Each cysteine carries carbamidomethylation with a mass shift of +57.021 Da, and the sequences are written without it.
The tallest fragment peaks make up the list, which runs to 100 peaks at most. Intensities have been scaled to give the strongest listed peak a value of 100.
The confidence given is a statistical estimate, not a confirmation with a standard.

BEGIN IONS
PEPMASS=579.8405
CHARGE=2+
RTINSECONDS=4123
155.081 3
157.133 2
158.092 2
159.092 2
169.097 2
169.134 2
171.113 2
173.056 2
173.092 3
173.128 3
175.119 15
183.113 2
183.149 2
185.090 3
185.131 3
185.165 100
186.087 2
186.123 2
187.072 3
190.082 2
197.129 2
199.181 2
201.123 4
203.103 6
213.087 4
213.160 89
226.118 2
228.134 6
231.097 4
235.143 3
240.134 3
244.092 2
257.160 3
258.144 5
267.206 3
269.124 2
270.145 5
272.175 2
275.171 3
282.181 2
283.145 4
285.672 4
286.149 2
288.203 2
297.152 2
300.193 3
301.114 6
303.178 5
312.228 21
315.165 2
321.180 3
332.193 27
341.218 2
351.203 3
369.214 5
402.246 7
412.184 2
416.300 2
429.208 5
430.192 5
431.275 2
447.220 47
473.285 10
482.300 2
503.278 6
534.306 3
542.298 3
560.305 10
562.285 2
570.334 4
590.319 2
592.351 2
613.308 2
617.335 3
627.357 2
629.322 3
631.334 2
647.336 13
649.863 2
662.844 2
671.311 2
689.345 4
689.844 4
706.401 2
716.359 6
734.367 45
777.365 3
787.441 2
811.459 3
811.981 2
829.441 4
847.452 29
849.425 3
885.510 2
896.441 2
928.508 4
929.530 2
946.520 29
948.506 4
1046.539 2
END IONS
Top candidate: VIVISSIN[Deamidated]GQK (99%)
Share of listed intensity explained: 69%
Protein match: Acetoacetyl-CoA reductase (phbB, Q5LXA9)
Position in protein: 129-139
Assignments:
| m/z | ion |
|---|---|
| 275.171 | y2 |
| 332.193 | y3 |
| 447.220 | y4 |
| 560.305 | y5 |
| 647.336 | y6 |
| 734.367 | y7 |
| 847.452 | y8 |
| 946.520 | y9 |
| 213.160 | b2 |
| 312.228 | b3 |
| 257.160 | y2-18 |
| 258.144 | y2-17 |
| 315.165 | y3-17 |
| 429.208 | y4-18 |
| 430.192 | y4-17 |
| 629.322 | y6-18 |
| 716.359 | y7-18 |
| 829.441 | y8-18 |
| 928.508 | y9-18 |
| 185.165 | a2 |
| 158.092 | internal-GQ-28 |
| 173.056 | internal-N[Deamidated]G |
| 173.128 | internal-IS-28 |
| 183.113 | internal-IS-18 |
| 186.087 | internal-GQ |
| 201.123 | internal-IS |
| 282.181 | internal-VIS-18 |
| 300.193 | internal-VIS |
| 301.114 | internal-N[Deamidated]GQ |

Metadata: Species in the dataset: Alteromonas macleodii and Ruegeria pomeroyi DSS-3. The sample: strain: DSS-3; material: cells; medium: glucose + acetate. Proteolytic enzyme: trypsin. Which instrument? Orbitrap Fusion.